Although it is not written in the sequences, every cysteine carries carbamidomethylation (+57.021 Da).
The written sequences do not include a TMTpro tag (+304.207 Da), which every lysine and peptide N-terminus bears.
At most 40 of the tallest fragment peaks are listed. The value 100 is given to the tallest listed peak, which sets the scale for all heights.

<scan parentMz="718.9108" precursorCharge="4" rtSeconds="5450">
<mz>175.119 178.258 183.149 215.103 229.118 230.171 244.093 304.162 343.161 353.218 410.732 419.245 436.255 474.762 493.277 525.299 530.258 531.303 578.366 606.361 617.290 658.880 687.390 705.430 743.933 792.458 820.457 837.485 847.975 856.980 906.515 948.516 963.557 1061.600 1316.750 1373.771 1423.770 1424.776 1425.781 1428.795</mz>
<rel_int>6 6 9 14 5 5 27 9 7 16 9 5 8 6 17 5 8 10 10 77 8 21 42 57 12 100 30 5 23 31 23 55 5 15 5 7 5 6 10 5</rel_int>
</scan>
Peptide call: MGLVDQLVEPLGPGIKSPEER
Conf.: 99%
Modified residues: only the fixed ones; Chemical formula: C115[13C]14H216N28[15N]4O38S; Theoretical neutral mass: 2871.6025 Da; Explained intensity: 86%; Bond coverage: 17 of 20; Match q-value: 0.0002; Source protein: Trifunctional enzyme subunit alpha, mitochondrial (Hadha, Q8BMS1); Protein positions: 215-235; Organism: Mus musculus; Precursor neutral mass: 2871.614 Da
Fragment matches: [(175.12, "y1"), (304.16, "y2"), (530.26, "y4"), (617.29, "y5"), (525.30, "y6²⁺"), (1316.75, "y9"), (658.88, "y9²⁺"), (1373.77, "y10"), (687.39, "y10²⁺"), (743.93, "y11²⁺"), (792.46, "y12²⁺"), (856.98, "y13²⁺"), (906.52, "y14²⁺"), (436.26, "b1"), (493.28, "b2"), (606.36, "b3"), (705.43, "b4"), (820.46, "b5"), (948.52, "b6"), (1061.60, "b7"), (847.98, "y13-H2O²⁺"), (578.37, "a3"), (215.10, "int(VD)"), (229.12, "int(VE)"), (244.09, "int(DQ)"), (343.16, "int(VDQ)")]

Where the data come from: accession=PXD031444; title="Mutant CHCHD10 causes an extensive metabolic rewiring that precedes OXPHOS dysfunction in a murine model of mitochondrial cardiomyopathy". Species sampled: Mus musculus. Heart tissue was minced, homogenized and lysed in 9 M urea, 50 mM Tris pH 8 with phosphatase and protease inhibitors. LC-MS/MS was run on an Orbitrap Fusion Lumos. Recorded for this sample: material: heart. The enzyme used for digestion was trypsin. Acquisition details: instrument Orbitrap Fusion Lumos, fragmentation HCD.